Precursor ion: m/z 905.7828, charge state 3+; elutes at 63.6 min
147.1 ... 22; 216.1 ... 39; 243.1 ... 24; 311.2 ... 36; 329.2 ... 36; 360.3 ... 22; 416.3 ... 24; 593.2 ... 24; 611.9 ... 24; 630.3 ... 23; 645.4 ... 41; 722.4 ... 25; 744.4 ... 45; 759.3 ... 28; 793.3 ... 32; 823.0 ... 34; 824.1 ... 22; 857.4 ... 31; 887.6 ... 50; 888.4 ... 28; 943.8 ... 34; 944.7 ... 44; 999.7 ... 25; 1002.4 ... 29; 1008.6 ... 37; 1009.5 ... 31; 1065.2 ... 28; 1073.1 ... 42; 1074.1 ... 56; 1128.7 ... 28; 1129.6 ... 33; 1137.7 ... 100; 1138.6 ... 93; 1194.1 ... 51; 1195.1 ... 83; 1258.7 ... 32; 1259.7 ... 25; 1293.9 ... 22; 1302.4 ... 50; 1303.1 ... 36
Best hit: ISQLEEELEEEQGNTELVNDRLK (0.99)
Formula: C113H187N31O46; Calculated monoisotopic mass: 2714.3246 Da; Precursor error: +0.7 ppm; Bonds covered: 12 of 22; Species: Xenopus laevis; Neutral mass: 2714.327 Da
Identified fragments:
ion	m/z
y1	147.1
y2-NH3	243.1
b3-H2O	311.2
b3	329.2
y3	416.3
y11^2	630.3
y5	645.4
y6	744.4
y14^2	823.0
y7	857.4
y15^2	887.6
y17-H2O^2	999.7
y17^2	1008.6
y18^2	1073.1
y19-H2O^2	1128.7
y19^2	1137.7
y20^2	1194.1
y11	1258.7
y11 M+1	1259.7

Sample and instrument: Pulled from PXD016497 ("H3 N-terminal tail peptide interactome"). Sample: Xenopus laevis. Sample details: material: egg extract; extract: biotinylated H3.3 N-terminal tail peptide pull-down, streptavidin beads. Proteins were subjected to digestion with trypsin. Fragmentation by HCD; spectra measured on Orbitrap Fusion. MS2 resolution: low (0.5 m/z tolerance).